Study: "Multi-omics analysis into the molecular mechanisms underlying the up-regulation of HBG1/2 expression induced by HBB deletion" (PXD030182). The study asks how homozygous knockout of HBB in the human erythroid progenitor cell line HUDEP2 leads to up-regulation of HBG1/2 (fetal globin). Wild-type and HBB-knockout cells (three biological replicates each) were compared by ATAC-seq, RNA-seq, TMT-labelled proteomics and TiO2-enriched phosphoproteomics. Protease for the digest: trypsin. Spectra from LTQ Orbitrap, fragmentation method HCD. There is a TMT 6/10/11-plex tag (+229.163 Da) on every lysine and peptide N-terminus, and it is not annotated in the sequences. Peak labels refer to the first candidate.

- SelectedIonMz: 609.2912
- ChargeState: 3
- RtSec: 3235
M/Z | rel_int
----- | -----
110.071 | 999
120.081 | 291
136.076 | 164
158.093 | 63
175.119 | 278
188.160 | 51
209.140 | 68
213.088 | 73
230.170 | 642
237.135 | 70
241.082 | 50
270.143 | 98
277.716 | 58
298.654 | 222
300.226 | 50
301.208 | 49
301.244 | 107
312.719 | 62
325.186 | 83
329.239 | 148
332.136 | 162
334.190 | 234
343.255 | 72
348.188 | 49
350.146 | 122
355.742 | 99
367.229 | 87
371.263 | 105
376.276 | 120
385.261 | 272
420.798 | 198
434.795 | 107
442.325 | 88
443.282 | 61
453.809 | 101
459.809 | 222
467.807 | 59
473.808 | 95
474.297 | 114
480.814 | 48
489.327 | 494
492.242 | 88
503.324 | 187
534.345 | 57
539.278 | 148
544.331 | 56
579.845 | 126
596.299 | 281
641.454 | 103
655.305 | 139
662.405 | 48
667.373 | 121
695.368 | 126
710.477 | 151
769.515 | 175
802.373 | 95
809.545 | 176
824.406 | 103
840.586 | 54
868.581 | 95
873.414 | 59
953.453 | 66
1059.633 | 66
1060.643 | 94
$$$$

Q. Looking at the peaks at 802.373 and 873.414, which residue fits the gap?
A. Spacing 71.041 -> alanine (A), residue mass 71.037.

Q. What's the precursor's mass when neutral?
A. 1824.852 Da [(m/z − 1.00728) × 3].

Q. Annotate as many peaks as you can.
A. y_1 = 175.119, y_4 = 492.242, y_5 = 655.305, y_6 = 802.373, y_7 = 873.414, b_1 = 367.229, b_3 = 539.278, b_3++ = 270.143, b_4 = 596.299, b_4++ = 298.654, b_5 = 695.368, b_5++ = 348.188, b_6 = 824.406, b_7 = 953.453, y_1-NH3 = 158.093, a_5 = 667.373, imm. H = 110.071, imm. F = 120.081, imm. Y = 136.076, tag ion = 230.170

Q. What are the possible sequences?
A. HGDGVEEAFYTTDR (confidence 0.99)

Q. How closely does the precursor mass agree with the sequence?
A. The calculated m/z equals 609.2900; accordingly, the error equals +2.0 ppm.

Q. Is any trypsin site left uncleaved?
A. No.